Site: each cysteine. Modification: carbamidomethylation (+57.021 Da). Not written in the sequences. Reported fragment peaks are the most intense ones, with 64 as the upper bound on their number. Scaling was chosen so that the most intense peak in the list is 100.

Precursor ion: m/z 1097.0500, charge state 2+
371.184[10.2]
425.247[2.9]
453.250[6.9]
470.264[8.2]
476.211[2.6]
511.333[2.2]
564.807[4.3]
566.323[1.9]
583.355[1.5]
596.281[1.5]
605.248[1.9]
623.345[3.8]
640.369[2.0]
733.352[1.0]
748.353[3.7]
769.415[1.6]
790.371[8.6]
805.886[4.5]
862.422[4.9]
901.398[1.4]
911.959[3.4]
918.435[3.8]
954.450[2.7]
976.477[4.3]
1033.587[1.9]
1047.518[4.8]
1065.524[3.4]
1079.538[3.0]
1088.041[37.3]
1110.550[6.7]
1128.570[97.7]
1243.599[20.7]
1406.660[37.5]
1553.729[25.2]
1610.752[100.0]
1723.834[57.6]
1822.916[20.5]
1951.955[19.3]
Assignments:
476.211  y4
605.248  y5
733.352  y6
790.371  y7
918.435  y8
1128.570  y10
1243.599  y11
1406.660  y12
1553.729  y13
1610.752  y14
805.886  y14++
1723.834  y15
862.422  y15++
1822.916  y16
911.959  y16++
1951.955  y17
976.477  y17++
470.264  b4
583.355  b5
640.369  b6
1065.524  b9
901.398  y8-NH3
1110.550  y10-H2O
566.323  b5-NH3
623.345  b6-NH3
1047.518  b9-H2O
1088.041  p-H2O++
Call: QIEVLGFYDPLQGKEDADR
Estimated confidence: secure
Other candidates: none
Theoretical neutral mass: 2192.0750 Da
Precursor error: +4.8 ppm
Explained intensity: 92%
Bonds covered: 13 of 18
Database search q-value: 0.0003

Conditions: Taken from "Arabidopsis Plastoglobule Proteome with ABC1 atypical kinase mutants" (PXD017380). The sample was obtained from Arabidopsis thaliana. Experimental condition: strain: Col-0; time: 2.5 weeks growth; medium: soil, 16 hour photoperiod. The protease used was trypsin. These spectra were measured on Q Exactive.